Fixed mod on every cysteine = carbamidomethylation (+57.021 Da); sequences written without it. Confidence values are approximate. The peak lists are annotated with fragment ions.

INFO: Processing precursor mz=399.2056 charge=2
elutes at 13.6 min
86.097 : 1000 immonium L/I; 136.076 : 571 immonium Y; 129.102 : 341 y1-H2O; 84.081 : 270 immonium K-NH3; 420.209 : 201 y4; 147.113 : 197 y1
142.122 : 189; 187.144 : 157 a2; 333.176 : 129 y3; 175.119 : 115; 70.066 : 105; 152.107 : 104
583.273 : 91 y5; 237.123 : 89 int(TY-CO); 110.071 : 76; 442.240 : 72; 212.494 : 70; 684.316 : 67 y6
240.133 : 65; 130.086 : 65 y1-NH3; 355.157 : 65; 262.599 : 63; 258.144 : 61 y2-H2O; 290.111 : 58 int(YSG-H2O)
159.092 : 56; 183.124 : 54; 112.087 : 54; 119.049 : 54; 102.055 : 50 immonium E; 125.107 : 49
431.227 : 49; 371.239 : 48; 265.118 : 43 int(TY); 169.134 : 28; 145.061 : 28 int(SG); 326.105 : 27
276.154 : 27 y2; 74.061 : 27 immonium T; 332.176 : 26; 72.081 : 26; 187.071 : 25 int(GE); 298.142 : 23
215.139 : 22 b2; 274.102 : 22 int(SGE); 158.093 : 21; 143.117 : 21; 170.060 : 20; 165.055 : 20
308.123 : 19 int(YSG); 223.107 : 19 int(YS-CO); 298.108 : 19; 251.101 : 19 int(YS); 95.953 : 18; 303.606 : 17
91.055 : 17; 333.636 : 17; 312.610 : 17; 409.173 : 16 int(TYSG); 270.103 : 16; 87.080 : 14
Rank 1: LTYSGEK
Probability: 0.99
Other possibilities: none in contention
Chemical formula: C35H56N8O13
Theoretical neutral mass: 796.3967 Da
Precursor error: -0.0 ppm
Bonds covered: 6 of 6
From protein: ATP-dependent RNA helicase SUPV3L1/SUV3 (SAMN04488557_3139, A0A1I7NS09)
Location: 156-162
Neutral mass: 796.397 Da

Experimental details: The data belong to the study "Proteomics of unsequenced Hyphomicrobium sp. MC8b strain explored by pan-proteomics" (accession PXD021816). Organism: Hyphomicrobium sp. MC8b. Sample conditions: strain: MC8b; material: cells; medium: mineral minimal medium; time: exponential phase; genome: PRJEB40967. Proteins were cut into peptides with trypsin. Tandem mass spectra were obtained on Q Exactive HF.